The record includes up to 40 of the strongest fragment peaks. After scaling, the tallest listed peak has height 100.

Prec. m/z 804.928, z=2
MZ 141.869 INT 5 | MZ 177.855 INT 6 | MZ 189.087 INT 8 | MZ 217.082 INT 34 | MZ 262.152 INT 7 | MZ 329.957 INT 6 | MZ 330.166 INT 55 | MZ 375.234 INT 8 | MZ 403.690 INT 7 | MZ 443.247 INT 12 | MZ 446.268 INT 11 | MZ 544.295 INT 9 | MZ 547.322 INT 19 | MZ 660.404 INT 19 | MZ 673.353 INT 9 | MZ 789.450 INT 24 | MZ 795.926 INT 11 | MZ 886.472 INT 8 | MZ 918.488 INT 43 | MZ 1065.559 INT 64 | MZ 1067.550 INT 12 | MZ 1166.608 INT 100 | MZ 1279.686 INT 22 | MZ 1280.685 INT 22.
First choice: SELLTFEEITAISR
Estimated confidence: near certain, 99%
Molecular formula: C71H117N17O25 | Cleavages seen: 11 of 13 | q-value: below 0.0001 | Residues whose order the peaks leave open: S1-E2, S13-R14
Peak identities:
- a2, 189.087
- b2, 217.082
- y2, 262.152
- b3, 330.166
- y3, 375.234
- b4, 443.247
- y4, 446.268
- b5, 544.295
- y5, 547.322
- y6, 660.404
- b6-H2O, 673.353
- y7, 789.450
- p-H2O++, 795.926
- y8, 918.488
- y9, 1065.559
- y10, 1166.608
- y11, 1279.686
- y11 13C, 1280.685

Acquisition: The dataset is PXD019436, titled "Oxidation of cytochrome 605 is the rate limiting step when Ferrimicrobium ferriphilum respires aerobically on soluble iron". The origin of the sample is Ferrimicrobium acidiphilum DSM 19497. Sample conditions: strain: DSM 19497; material: cells. Proteolytic enzyme: trypsin. The spectra come from Orbitrap Fusion, and fragmentation was by HCD.